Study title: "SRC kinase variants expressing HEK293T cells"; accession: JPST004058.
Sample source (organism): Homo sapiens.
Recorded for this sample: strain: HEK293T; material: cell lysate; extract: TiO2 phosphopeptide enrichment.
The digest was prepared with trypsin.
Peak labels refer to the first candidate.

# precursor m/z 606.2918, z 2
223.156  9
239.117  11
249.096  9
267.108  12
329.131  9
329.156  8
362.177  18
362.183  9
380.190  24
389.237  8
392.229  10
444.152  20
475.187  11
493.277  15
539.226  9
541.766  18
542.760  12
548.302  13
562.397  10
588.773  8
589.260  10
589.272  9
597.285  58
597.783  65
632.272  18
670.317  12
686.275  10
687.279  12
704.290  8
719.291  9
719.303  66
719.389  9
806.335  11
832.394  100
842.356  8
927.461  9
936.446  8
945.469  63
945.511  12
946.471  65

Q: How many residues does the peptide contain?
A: A total of 9 residues.

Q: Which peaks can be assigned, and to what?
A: y3 +LEK at 389.24; y4 +Y(ph) at 632.27; y5 +S at 719.30; y6 +L at 832.39; y7 +L at 945.47; y8^2 +H at 541.77; b2 +EH at 267.11; b3 +L at 380.19; b4 +L at 493.28; y7-H2O at 927.46; b2-H2O at 249.10; b3-H2O at 362.18; a2 at 239.12; precursor-H2O^2 at 597.29; precursor-NH3^2 at 597.78; int(LSY(ph)) at 444.15; y7 iso1 at 946.47

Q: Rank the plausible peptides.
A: EHLLSY(ph)LEK
Confidence in the match: very strong

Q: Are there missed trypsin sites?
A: No, none.

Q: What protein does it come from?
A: Tropomodulin-3 (TMOD3, Q9NYL9), residues 67 to 75.